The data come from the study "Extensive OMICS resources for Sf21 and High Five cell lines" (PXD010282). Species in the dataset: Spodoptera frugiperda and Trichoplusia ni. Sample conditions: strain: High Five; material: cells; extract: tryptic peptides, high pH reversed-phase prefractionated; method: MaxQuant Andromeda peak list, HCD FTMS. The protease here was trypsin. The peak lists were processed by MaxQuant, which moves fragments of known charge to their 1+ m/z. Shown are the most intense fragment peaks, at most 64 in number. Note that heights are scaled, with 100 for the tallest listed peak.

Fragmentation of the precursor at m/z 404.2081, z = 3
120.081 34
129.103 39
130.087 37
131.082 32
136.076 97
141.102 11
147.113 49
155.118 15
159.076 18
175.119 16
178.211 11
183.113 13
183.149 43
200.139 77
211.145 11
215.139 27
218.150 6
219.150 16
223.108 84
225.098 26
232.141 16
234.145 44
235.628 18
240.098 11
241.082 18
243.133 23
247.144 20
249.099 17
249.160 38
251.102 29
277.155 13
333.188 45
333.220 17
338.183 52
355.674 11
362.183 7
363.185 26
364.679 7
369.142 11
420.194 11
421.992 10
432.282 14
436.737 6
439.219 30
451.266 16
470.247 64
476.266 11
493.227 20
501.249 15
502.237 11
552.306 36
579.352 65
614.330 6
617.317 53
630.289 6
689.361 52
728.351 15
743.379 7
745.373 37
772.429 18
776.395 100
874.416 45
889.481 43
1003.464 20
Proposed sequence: ASYLSHLYEK
Reliability: very strong
PTMs: none | Precursor mass error: -0.4 ppm | Explained intensity: 34% | Backbone bonds with an ion: 7 of 9 | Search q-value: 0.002
Marked peaks:
- 129.103: y1-18
- 130.087: y1-17
- 131.082: a2
- 136.076: imm(Y)
- 147.113: y1
- 159.076: b2
- 338.183: internal-LSH
- 439.219: y3
- 451.266: internal-LSHL
- 501.249: internal-YLSH
- 552.306: y4
- 689.361: y5
- 776.395: y6
- 889.481: y7